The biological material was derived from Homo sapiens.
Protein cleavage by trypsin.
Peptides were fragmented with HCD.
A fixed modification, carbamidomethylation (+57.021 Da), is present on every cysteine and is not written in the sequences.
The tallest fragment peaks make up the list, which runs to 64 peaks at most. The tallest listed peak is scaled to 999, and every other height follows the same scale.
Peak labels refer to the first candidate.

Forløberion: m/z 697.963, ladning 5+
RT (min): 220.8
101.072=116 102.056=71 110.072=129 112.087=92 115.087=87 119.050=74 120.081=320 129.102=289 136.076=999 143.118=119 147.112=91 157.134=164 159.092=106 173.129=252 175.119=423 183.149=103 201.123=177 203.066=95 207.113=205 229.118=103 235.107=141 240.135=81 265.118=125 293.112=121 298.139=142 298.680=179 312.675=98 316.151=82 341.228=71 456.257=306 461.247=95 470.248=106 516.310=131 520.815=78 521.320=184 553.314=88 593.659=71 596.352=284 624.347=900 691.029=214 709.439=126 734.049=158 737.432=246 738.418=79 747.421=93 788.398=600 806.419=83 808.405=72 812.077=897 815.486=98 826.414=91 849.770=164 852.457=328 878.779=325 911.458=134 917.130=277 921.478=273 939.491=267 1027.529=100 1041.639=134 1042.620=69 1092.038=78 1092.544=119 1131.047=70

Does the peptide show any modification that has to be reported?
No, none.

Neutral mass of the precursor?
Evaluating 5 × (m/z − 1.00728) gives 3484.779 Da.

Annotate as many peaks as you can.
y1: 175.119
y8 2+: 516.310
y12 2+: 747.421
y14 3+: 593.659
y16 3+: 691.029
y17 3+: 734.049
y18 3+: 788.398
y19 3+: 812.077
y20 3+: 849.770
y21 3+: 878.779
y22 3+: 917.130
b3: 341.228
b4: 456.257
b5: 553.314
b6: 624.347
b6 2+: 312.675
b7: 737.432
b8: 852.457
b9: 939.491
b9 2+: 470.248
y6-NH3: 815.486
y12-H2O 2+: 738.418
y16-NH3 2+: 1027.529
y17-NH3 2+: 1092.038
b9-H2O: 921.478
b9-H2O 2+: 461.247
a2: 157.134
a6: 596.352
a7: 709.439
internal-SL-CO: 173.129
internal-SL: 201.123
internal-DS: 203.066
internal-AY-CO: 207.113
internal-LD: 229.118
internal-AY: 235.107
internal-YE-CO: 265.118
internal-YE: 293.112
internal-LDS-H2O: 298.139
internal-LDS: 316.151
imm(Q): 101.072
imm(E): 102.056
imm(R-NH3): 112.087
imm(F): 120.081
imm(Y): 136.076
y17-NH3 2+ isotope: 1092.544

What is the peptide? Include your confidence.
  ALRDPALDSLAYEYEREGLYEQAFQLLRR: 99%

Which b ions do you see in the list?
b3, b4, b5, b6, b7, b8 and b9.

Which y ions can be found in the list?
y1, y8, y12, y14, y16, y17, y18, y19, y20, y21 and y22.

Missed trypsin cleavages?
3: after R3, R16 and R28.